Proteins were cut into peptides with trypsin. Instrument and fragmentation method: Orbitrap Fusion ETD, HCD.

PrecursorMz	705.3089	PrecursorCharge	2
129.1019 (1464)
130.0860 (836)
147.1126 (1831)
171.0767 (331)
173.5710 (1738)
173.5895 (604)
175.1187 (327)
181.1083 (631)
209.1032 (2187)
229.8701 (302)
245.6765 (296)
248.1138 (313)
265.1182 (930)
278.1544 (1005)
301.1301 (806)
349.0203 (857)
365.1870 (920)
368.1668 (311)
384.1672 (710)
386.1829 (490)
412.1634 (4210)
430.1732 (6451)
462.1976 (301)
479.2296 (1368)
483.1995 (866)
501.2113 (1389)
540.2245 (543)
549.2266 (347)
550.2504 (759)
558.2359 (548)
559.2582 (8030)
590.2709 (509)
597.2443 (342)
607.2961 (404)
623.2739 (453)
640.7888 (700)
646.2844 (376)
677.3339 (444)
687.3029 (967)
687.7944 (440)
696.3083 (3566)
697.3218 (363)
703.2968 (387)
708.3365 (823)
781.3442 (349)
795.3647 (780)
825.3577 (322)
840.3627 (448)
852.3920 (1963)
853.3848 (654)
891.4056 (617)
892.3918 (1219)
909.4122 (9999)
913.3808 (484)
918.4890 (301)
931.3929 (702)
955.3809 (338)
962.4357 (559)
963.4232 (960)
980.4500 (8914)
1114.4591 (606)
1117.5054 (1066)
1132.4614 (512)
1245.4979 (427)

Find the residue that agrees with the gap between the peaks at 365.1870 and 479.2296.
Gap of 114.0426 observed, consistent with residue mass 114.0429 for asparagine (N).

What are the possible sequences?
1. EYHAGGSTQNSMK, 0.99

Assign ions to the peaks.
129.1019 y1-H2O | 130.0860 y1-NH3 | 147.1126 y1 | 181.1083 internal HA-CO | 209.1032 internal HA | 265.1182 a2 | 278.1544 y2 | 301.1301 internal YH | 365.1870 y3 | 412.1634 b3-H2O | 430.1732 b3 | 462.1976 y4-NH3 | 479.2296 y4 | 483.1995 b4-H2O | 501.2113 b4 | 540.2245 b5-H2O | 550.2504 y11-H2O++ | 558.2359 b5 | 559.2582 y11++ | 597.2443 b6-H2O | 640.7888 y12++ | 696.3083 precursor-H2O++ | 708.3365 y6 | 795.3647 y7 | 852.3920 y8 | 891.4056 y9-H2O | 892.3918 y9-NH3 | 909.4122 y9 | 913.3808 b9-H2O | 931.3929 b9 | 962.4357 y10-H2O | 963.4232 y10-NH3 | 980.4500 y10 | 1114.4591 b11-H2O | 1117.5054 y11 | 1132.4614 b11 | 1245.4979 b12-H2O

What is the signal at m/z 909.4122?
The m/z 909.4122 peak is y9, meaning the last 9 residues (GGSTQNSMK), charge 1+.

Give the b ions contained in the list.
b3, b4, b5, b9 and b11.

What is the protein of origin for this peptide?
Adenosine kinase (Adk, P55264), residues 75 to 87.

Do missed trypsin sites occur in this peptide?
Count: 0.